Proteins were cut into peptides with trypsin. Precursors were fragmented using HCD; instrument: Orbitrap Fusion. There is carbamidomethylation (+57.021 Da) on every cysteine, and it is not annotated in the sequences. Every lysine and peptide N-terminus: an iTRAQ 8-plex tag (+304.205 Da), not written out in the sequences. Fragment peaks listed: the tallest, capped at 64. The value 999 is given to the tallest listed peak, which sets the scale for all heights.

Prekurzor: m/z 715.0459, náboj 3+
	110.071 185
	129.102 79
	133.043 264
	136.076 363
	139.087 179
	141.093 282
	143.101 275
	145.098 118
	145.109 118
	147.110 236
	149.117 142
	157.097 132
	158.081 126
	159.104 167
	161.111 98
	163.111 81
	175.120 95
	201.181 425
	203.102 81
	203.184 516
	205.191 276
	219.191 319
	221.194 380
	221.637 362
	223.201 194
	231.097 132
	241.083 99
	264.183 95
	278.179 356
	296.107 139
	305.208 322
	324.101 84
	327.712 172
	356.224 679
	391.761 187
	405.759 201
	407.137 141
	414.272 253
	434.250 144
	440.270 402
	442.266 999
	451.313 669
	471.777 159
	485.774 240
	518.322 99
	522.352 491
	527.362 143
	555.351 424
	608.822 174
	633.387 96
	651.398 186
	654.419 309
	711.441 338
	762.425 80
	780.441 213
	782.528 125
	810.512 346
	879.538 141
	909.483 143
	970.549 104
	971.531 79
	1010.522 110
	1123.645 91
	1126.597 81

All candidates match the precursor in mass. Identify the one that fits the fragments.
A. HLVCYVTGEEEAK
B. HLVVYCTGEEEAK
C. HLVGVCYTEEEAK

C, peptide HLVGVCYTEEEAK. Matched b and y fragment ions: 11 for A, 11 for B and 18 for C.

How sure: confident, 99%
What each peak is:
451.313 → y1
522.352 → y2
651.398 → y3
780.441 → y4
909.483 → y5
1010.522 → y6
442.266 → b1
221.637 → b1^2+
555.351 → b2
278.179 → b2^2+
654.419 → b3
327.712 → b3^2+
711.441 → b4
356.224 → b4^2+
810.512 → b5
405.759 → b5^2+
970.549 → b6
485.774 → b6^2+
633.387 → y3-H2O
762.425 → y4-H2O
608.822 → b8-H2O^2+
414.272 → a1
527.362 → a2
129.102 → internal VG-CO
157.097 → internal VG
203.102 → internal TE-CO
231.097 → internal TE
296.107 → internal CY-CO
324.101 → internal CY
110.071 → imm(H)
133.043 → imm(C(cam))
136.076 → imm(Y)